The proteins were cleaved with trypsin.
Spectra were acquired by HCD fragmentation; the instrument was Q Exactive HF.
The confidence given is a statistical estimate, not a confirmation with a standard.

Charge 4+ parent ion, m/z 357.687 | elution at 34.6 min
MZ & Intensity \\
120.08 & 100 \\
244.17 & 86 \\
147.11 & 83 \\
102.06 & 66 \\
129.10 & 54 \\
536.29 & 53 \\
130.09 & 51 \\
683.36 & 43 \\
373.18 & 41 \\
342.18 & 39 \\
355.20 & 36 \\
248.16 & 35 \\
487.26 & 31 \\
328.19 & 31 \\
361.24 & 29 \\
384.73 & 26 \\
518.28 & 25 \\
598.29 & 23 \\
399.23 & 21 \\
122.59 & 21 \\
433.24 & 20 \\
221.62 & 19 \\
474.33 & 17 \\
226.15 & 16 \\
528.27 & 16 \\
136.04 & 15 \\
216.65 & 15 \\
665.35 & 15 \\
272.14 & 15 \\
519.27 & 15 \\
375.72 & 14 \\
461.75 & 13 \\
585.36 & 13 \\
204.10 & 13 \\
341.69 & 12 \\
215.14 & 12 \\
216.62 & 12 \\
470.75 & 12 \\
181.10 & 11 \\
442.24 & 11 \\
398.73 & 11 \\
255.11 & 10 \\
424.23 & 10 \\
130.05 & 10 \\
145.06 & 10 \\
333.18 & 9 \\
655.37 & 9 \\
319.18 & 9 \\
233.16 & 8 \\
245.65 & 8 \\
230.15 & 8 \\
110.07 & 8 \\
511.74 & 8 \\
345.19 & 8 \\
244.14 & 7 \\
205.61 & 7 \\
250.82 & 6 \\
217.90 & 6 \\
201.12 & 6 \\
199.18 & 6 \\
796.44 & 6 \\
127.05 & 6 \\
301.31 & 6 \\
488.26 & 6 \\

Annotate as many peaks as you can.
147.11 = y1, 244.17 = y2, 122.59 = y2++, 399.23 = b3, 536.29 = b4, 683.36 = b5, 342.18 = b5++, 796.44 = b6, 398.73 = b6++, 442.24 = b7++, 470.75 = b8++, 528.27 = b9++, 129.10 = y1-H2O, 130.09 = y1-NH3, 226.15 = y2-H2O, 355.20 = y3-H2O, 518.28 = b4-H2O, 519.27 = b4-NH3, 665.35 = b5-H2O, 333.18 = b5-H2O++, 433.24 = b7-H2O++, 461.75 = b8-H2O++, 102.06 = a1, 215.14 = a2, 655.37 = a5, 127.05 = int. SG-H2O, 145.06 = int. SG, 201.12 = int. IS, 110.07 = imm. H, 120.08 = imm. F

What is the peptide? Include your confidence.
ELRHFISGDEPK
Match confidence: 0.99

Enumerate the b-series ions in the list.
b3, b4, b5, b6, b7, b8 and b9.